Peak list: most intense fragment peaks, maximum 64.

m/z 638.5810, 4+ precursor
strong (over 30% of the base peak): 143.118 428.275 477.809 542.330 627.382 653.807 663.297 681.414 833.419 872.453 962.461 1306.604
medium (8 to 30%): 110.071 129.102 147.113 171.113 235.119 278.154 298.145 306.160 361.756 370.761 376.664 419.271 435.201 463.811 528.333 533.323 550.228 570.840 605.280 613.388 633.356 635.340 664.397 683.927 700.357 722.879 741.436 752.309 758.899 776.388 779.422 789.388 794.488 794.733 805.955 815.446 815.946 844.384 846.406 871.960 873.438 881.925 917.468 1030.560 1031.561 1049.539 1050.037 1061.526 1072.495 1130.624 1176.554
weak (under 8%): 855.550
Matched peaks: {"758.899": "y13++", "815.446": "y14++", "1049.539": "y18++", "171.113": "b2", "635.340": "y11-NH3++", "143.118": "a2", "110.071": "H immonium", "815.946": "y14++ 13C", "1050.037": "y18++ 13C"}
Proposed sequence: GLPWHCVELTEEQAKTLKVNQQ (low); or NGMSYEGRVLVRPKGGTLSTADDK (very low)
Observed mass: 2550.295 Da
Probably co-isolated: RLKTKLDVEGILDEMR (3+, m/z 639.36): y2 306.160, y3 435.201, y4 550.228, y7 833.419, y8 962.461, y9 1061.526, y10 1176.554

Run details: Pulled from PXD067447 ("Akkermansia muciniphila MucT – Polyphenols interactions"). The sample under study is from Akkermansia muciniphila ATCC BAA-835. Conditions of this sample: strain: MucT (ATCC BAA-835); material: cells; medium: basal medium; treatment: vehicle control; time: 12 h. Proteolysis was carried out with trypsin. Acquisition details: instrument Orbitrap Exploris 480, fragmentation HCD.